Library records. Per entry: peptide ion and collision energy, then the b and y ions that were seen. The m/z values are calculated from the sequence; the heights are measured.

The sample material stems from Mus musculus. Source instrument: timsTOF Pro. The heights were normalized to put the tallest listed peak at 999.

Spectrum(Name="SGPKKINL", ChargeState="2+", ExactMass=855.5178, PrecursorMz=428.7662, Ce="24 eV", peaks=[
    (359.229, 180, "y3"),
    (370.208, 532, "b4"),
    (487.324, 303, "y4"),
    (498.303, 688, "b5"),
    (611.388, 622, "b6"),
    (615.419, 868, "y5"),
    (712.472, 999, "y6"),
    (725.430, 606, "b7"),
    (769.493, 270, "y7")
])

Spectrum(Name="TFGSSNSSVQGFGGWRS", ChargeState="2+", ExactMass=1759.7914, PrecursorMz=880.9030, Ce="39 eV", peaks=[
    (306.145, 496, "b3"),
    (393.177, 453, "b4"),
    (448.230, 359, "y3"),
    (480.209, 446, "b5"),
    (505.252, 554, "y4"),
    (562.273, 999, "y5"),
    (594.252, 388, "b6"),
    (681.284, 359, "b7"),
    (709.342, 518, "y6"),
    (766.363, 460, "y7"),
    (768.316, 359, "b8"),
    (867.384, 345, "b9"),
    (894.422, 690, "y8"),
    (993.490, 151, "y9"),
    (995.443, 345, "b10"),
    (1052.464, 539, "b11"),
    (1080.522, 65, "y10")
])

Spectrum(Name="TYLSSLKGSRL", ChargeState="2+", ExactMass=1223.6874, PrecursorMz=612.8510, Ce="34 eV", peaks=[
    (375.235, 81, "y3"),
    (378.202, 176, "b3"),
    (432.257, 456, "y4"),
    (465.234, 75, "b4"),
    (552.266, 41, "b5"),
    (560.352, 449, "y5"),
    (665.350, 86, "b6"),
    (673.436, 260, "y6"),
    (760.468, 430, "y7"),
    (793.445, 67, "b7"),
    (847.500, 999, "y8"),
    (850.467, 41, "b8"),
    (937.499, 10, "b9"),
    (960.584, 486, "y9"),
    (1093.600, 28, "b10")
])

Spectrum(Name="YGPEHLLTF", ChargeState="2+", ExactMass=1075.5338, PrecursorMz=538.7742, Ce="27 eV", peaks=[
    (447.187, 341, "b4"),
    (493.302, 403, "y4"),
    (584.246, 441, "b5"),
    (630.361, 318, "y5"),
    (697.330, 999, "b6"),
    (810.414, 790, "b7"),
    (856.456, 372, "y7"),
    (911.462, 418, "b8"),
    (913.478, 441, "y8")
])

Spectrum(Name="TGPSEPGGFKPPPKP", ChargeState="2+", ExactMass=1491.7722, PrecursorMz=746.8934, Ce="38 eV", peaks=[
    (341.218, 309, "y3"),
    (438.271, 115, "y4"),
    (472.204, 67, "b5"),
    (535.324, 672, "y5"),
    (569.257, 400, "b6"),
    (626.278, 412, "b7"),
    (663.419, 315, "y6"),
    (683.299, 236, "b8"),
    (810.487, 127, "y7"),
    (830.368, 394, "b9"),
    (867.509, 466, "y8"),
    (924.530, 242, "y9"),
    (958.463, 599, "b10"),
    (1021.583, 999, "y10"),
    (1055.516, 279, "b11")
])

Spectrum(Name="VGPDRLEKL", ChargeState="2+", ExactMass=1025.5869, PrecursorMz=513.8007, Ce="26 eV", peaks=[
    (369.177, 142, "b4"),
    (389.239, 215, "y3"),
    (502.324, 121, "y4"),
    (525.278, 350, "b5"),
    (638.362, 258, "b6"),
    (658.425, 178, "y5"),
    (767.405, 999, "b7"),
    (773.452, 237, "y6"),
    (870.504, 530, "y7"),
    (895.500, 369, "b8"),
    (927.526, 916, "y8")
])

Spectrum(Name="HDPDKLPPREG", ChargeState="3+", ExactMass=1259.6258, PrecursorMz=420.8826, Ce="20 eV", peaks=[
    (353.680, 542, "b6++"),
    (402.206, 364, "b7++"),
    (458.236, 410, "y4"),
    (465.173, 403, "b4"),
    (504.777, 604, "y9++"),
    (555.289, 999, "y5"),
    (562.291, 681, "y10++"),
    (593.268, 550, "b5"),
    (668.373, 349, "y6")
])

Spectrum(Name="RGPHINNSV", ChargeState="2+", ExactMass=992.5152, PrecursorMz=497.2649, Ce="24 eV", peaks=[
    (433.204, 666, "y4"),
    (448.242, 118, "b4"),
    (546.288, 578, "y5"),
    (561.326, 999, "b5"),
    (675.369, 353, "b6"),
    (780.400, 225, "y7"),
    (789.411, 578, "b7"),
    (837.421, 833, "y8"),
    (876.443, 558, "b8")
])

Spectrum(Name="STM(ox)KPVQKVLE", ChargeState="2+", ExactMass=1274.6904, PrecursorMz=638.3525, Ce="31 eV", peaks=[
    (336.122, 220, "b3"),
    (360.213, 637, "y3"),
    (464.217, 999, "b4"),
    (488.308, 472, "y4"),
    (616.366, 626, "y5"),
    (660.339, 461, "b6"),
    (788.397, 373, "b7"),
    (812.488, 900, "y7"),
    (916.492, 505, "b8"),
    (940.583, 110, "y8"),
    (1015.560, 659, "b9"),
    (1087.618, 856, "y9")
])